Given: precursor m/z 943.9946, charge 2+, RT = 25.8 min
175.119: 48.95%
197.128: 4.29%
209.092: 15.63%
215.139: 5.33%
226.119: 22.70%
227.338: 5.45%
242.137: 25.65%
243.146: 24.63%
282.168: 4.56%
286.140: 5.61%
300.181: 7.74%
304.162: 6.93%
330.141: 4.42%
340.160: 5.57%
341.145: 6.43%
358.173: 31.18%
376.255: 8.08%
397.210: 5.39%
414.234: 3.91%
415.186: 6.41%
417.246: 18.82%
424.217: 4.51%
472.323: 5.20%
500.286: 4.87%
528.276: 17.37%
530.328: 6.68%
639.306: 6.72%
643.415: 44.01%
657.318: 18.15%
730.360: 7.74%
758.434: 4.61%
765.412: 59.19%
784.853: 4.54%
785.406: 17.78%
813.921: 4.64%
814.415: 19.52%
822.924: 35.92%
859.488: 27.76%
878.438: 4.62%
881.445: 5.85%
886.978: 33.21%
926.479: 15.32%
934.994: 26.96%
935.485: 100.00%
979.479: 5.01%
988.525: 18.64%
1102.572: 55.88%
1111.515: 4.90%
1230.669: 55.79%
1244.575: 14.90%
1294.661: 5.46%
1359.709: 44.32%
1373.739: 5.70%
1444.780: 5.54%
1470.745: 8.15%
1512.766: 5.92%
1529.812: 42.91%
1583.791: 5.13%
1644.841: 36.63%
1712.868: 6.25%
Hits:
- NKDGLEKNETDIILER: 99%
Mods: none | Elemental formula: C79H135N23O30 | Calculated monoisotopic mass: 1885.9745 Da | Error: +0.1 ppm | Intensity explained: 84% | Bonds covered: 14 of 15 | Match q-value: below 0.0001 | Measured neutral mass: 1885.975 Da | Residues whose order the peaks leave open: G4-L5
What each peak is: 175.119: y(1), 226.119: b(2)-NH3, 243.146: b(2), 286.140: int DGL, 304.162: y(2), 340.160: b(3)-H2O, 341.145: b(3)-NH3, 358.173: b(3), 414.234: int KDGL, 417.246: y(3), 500.286: a(5), 528.276: b(5), 530.328: y(4), 639.306: b(6)-H2O, 643.415: y(5), 657.318: b(6), 758.434: y(6), 765.412: y(13)++, 785.406: b(7), 813.921: y(14)-H2O++, 814.415: y(14)-NH3++, 822.924: y(14)++, 859.488: y(7), 881.445: b(8)-H2O, 886.978: y(15)++, 934.994: prec-H2O++, 935.485: prec-NH3++, 988.525: y(8), 1102.572: y(9), 1230.669: y(10), 1244.575: b(11), 1359.709: y(11), 1470.745: b(13), 1529.812: y(13), 1644.841: y(14), 1712.868: b(15)

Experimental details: Organism: Myxococcus xanthus DK 1622. Experimental condition: strain: DK1622 derivative. The protease here was trypsin. What were the spectra measured on? Q Exactive.